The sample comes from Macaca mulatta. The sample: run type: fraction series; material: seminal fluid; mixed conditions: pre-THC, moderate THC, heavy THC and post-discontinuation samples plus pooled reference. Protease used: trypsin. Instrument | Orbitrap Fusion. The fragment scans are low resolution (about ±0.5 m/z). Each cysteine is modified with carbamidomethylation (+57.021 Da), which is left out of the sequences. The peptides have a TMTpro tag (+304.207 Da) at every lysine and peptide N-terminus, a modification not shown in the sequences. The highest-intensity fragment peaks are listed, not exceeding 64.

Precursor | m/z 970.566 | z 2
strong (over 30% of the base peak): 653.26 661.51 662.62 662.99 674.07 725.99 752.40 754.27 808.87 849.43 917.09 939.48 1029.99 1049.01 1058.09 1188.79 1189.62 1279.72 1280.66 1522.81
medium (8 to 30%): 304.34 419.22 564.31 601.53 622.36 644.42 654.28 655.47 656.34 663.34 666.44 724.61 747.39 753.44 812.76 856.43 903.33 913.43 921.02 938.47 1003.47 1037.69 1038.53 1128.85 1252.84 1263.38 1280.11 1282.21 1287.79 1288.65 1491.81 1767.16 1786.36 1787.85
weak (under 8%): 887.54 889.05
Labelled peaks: y2 +LK (564.31); y3 +P (661.51); y7 (1188.79); y8 +V (1287.79); y9++ +Y (725.99); b1 +N (419.22); b3 +AY (653.26); b4 +V (752.40); b5 +W (938.47); b6 +V (1037.69); b8 +QN (1279.72); y3-NH3 or y8++ (644.42); b4 13C (753.44); y7 13C (1189.62)
What it could be:
* NAYVWVQNPLK - confident
Calculated mass: 1939.1177 Da | Share of listed intensity explained: 35% | Neutral mass: 1939.117 Da